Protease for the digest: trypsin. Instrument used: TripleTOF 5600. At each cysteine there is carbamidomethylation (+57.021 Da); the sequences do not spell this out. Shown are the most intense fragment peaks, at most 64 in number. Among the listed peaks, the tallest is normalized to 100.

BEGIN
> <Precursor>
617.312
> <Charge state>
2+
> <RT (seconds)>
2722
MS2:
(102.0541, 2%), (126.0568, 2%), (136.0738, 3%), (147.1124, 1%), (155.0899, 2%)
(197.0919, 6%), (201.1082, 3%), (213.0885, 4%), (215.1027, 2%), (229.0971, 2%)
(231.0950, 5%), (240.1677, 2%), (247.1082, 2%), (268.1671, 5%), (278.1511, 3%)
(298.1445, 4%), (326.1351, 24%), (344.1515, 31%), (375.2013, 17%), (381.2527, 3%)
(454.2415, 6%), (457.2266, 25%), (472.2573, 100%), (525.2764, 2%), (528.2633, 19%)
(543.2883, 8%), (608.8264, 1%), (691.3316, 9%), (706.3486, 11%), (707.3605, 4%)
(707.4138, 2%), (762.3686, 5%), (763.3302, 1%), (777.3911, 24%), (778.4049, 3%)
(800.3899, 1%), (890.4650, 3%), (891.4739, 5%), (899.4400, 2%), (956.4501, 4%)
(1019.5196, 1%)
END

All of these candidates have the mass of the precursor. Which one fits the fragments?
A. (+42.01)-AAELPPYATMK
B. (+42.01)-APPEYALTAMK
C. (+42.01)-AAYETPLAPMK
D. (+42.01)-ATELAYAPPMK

Option D.

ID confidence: high, 99%
Peak annotations: 102.05 is immonium E, 136.07 is immonium Y, 147.11 is y1, 197.09 is b2-H2O, 215.10 is b2, 229.10 is internal-PM, 231.10 is internal-TE, 278.15 is y2, 326.14 is b3-H2O, 344.15 is b3, 375.20 is y3, 457.23 is b4, 472.26 is y4, 528.26 is b5, 543.29 is y5, 691.33 is b6, 706.35 is y6, 762.37 is b7, 777.39 is y7, 890.47 is y8, 956.45 is b9, 1019.52 is y9